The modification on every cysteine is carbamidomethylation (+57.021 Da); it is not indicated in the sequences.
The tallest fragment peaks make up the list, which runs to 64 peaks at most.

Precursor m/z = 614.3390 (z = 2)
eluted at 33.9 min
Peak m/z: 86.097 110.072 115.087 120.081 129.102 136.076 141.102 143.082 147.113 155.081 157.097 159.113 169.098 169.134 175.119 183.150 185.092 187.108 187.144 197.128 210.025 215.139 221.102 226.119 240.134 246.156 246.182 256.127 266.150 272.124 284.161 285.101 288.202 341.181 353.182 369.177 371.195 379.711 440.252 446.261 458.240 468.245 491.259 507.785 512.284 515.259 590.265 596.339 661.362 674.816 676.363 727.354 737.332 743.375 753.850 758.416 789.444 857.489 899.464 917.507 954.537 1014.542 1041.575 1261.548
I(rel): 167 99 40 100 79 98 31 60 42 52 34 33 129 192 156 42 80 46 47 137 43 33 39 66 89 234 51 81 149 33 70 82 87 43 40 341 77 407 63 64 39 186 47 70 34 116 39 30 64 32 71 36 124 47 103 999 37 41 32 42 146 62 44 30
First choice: VSSPVPGLTQSR (secure)
Formula: C52H90N16O18
Intensity explained: 54%
Backbone bonds with an ion: 7 of 11
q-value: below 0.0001
From protein: HTH cro/C1-type domain-containing protein (FRAAL5443, Q0REN2)
Location: 47-58
Order taken from the database: V1-S2, G7-L8, T9-S11
Peak labels:
ion	m/z
imm. L/I	86.097
internal PG	155.081
internal SP-CO	157.097
a2	159.113
b2-H2O	169.098
internal PV-CO	169.134
y1	175.119
internal SP	185.092
b2	187.108
internal LT-CO	187.144
internal PV	197.128
internal LT	215.139
b3-H2O	256.127
internal SPV-H2O	266.150
internal SSP	272.124
internal SPV	284.161
b4-H2O	353.182
b4	371.195
y7^2	379.711
y4	491.259
y10-H2O^2	512.284
y6	661.362
y7	758.416
y8	857.489
y9	954.537
y10	1041.575

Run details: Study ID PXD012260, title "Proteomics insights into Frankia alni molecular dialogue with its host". Sample from Frankia alni ACN14a. Sample details: strain: ACN14a. Protease used: trypsin. Note that the instrument was Q Exactive.